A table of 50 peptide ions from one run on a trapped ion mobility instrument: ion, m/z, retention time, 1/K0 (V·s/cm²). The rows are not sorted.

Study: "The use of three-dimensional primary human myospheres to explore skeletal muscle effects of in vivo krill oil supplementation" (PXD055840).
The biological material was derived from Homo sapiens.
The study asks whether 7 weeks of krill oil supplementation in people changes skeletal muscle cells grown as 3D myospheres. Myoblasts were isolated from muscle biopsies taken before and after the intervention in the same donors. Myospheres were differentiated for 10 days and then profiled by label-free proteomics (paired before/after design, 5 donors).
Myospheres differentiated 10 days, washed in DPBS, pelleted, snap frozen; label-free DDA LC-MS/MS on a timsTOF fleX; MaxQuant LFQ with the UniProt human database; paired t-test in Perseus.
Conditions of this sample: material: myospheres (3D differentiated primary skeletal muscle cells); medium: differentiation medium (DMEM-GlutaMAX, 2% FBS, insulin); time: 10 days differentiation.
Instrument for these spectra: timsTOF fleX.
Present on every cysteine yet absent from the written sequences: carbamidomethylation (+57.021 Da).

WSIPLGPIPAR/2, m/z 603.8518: 35.5 min, 1/K0 0.874
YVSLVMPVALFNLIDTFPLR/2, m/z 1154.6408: 42.2 min, 1/K0 1.272
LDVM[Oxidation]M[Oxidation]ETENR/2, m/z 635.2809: 11.9 min, 1/K0 0.871
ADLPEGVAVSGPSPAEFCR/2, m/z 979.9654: 29.5 min, 1/K0 1.113
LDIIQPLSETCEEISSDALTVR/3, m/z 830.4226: 39.5 min, 1/K0 1.005
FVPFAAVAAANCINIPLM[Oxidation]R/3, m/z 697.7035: 40.0 min, 1/K0 0.941
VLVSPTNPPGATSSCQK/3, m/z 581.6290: 16.7 min, 1/K0 0.858
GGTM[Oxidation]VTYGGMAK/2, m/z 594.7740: 13.1 min, 1/K0 0.861
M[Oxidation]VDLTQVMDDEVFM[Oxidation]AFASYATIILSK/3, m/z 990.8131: 42.2 min, 1/K0 1.141
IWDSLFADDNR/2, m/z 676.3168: 24.0 min, 1/K0 0.925
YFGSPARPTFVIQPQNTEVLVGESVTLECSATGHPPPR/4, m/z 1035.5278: 35.4 min, 1/K0 1.095
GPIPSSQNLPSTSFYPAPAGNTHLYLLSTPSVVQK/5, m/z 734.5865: 39.8 min, 1/K0 0.951
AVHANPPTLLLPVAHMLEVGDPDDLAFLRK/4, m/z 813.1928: 41.1 min, 1/K0 1.029
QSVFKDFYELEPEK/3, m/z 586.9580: 30.8 min, 1/K0 0.870
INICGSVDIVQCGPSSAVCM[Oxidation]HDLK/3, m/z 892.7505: 28.5 min, 1/K0 0.969
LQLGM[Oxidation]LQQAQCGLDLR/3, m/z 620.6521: 31.5 min, 1/K0 0.869
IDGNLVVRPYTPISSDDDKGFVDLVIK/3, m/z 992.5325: 35.0 min, 1/K0 1.044
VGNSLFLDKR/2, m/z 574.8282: 24.7 min, 1/K0 0.858
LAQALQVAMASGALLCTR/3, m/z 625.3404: 25.4 min, 1/K0 0.887
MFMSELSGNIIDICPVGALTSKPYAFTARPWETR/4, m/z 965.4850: 40.6 min, 1/K0 1.123
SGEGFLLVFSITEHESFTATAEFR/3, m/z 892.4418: 42.0 min, 1/K0 1.117
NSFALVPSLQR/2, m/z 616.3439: 30.9 min, 1/K0 0.895
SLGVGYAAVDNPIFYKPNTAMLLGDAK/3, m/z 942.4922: 36.8 min, 1/K0 0.995
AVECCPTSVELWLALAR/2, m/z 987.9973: 41.7 min, 1/K0 1.139
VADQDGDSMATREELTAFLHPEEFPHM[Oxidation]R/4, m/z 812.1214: 31.8 min, 1/K0 0.978
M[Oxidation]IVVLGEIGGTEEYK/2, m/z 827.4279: 30.9 min, 1/K0 1.004
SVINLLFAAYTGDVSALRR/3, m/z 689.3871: 42.0 min, 1/K0 0.958
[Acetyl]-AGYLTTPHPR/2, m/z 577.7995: 18.1 min, 1/K0 0.862
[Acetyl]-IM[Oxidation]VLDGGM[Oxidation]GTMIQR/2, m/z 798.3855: 29.9 min, 1/K0 0.994
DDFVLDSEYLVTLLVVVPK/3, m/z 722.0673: 42.2 min, 1/K0 0.952
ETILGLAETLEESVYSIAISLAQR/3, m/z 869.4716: 42.2 min, 1/K0 1.064
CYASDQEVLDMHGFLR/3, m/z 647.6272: 31.3 min, 1/K0 0.910
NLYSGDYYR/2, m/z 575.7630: 18.9 min, 1/K0 0.871
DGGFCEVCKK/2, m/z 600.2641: 10.0 min, 1/K0 0.861
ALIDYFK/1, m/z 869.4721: 27.7 min, 1/K0 1.092
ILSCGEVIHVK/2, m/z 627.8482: 18.6 min, 1/K0 0.940
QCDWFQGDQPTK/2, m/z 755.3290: 22.3 min, 1/K0 0.974
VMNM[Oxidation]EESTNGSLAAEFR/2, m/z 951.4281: 25.4 min, 1/K0 1.081
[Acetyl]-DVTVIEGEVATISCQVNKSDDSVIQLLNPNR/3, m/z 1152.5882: 42.0 min, 1/K0 1.264
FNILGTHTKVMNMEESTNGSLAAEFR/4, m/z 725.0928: 35.2 min, 1/K0 0.902
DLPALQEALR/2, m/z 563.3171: 31.8 min, 1/K0 0.870
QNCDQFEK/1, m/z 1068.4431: 7.8 min, 1/K0 1.268
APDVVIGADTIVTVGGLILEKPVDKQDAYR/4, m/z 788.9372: 40.9 min, 1/K0 0.979
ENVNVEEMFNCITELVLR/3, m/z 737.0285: 42.1 min, 1/K0 0.907
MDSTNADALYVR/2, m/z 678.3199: 20.6 min, 1/K0 0.929
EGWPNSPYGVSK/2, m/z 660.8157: 21.9 min, 1/K0 0.907
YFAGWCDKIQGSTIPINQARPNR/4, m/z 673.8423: 27.1 min, 1/K0 0.906
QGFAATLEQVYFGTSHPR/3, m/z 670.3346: 35.0 min, 1/K0 0.891
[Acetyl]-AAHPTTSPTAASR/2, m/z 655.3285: 18.0 min, 1/K0 0.928
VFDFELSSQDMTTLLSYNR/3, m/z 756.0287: 41.7 min, 1/K0 0.957